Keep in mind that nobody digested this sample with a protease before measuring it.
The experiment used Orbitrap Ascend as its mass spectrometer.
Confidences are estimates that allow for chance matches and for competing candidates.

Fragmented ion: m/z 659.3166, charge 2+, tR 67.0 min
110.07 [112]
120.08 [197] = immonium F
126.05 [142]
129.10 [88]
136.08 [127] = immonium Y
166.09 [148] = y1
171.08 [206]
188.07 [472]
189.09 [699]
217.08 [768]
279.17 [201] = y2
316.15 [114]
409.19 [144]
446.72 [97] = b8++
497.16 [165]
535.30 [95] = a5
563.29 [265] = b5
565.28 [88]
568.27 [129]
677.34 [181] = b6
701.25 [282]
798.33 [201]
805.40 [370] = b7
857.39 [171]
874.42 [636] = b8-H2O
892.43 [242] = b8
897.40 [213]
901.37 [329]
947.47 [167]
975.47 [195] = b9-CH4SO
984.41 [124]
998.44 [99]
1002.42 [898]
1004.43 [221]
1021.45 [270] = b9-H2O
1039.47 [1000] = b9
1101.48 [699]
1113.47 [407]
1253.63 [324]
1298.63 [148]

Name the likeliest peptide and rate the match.
RYSGVNQSM(ox)LF
Probability correct: 99%
Alternative assignments: none
Looks chimeric with: SEVTSLHEDDW (2+, m/z 659.28): 217.08 (b2), 316.15 (b3), 701.25 (y5), 901.37 (y7), 998.44 (b9), 1002.42 (y8), 1101.48 (y9), 1113.47 (b10)